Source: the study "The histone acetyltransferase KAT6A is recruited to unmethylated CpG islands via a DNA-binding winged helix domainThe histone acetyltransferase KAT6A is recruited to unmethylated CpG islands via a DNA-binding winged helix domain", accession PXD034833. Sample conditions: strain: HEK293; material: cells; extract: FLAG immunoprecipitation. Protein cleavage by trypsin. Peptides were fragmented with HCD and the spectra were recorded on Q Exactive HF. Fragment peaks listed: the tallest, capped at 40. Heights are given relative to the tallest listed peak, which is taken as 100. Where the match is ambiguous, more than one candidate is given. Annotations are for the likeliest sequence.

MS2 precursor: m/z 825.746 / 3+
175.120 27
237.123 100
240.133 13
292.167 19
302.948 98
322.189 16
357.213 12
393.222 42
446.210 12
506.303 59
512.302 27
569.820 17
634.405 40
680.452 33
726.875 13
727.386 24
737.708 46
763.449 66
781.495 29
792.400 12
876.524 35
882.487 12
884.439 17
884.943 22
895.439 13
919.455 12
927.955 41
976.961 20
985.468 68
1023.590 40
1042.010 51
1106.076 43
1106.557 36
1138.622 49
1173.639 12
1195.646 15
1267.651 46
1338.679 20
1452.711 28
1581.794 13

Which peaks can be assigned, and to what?
237.123 = a2, 985.468 = b16^2+, 763.449 = y6, 506.303 = b4, 1042.010 = b17^2+, 1138.622 = y9, 737.708 = y18^3+, 1267.651 = y10, 1106.076 = y18^2+, 393.222 = y3, 927.955 = y15^2+, 634.405 = y5, 1023.590 = y8, 876.524 = y7, 512.302 = y8^2+, 175.120 = y1, 884.943 = y14^2+ isotope, 1338.679 = y11, 976.961 = b16-17^2+, 292.167 = internal YK, 884.439 = y14^2+, 569.820 = y9^2+, 322.189 = y2, 1581.794 = y13, 726.875 = y12^2+, 919.455 = y15-17^2+, 357.213 = internal KID

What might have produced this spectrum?
TYKIDSWENAEDFLEKLAFR
Conf.: 0.99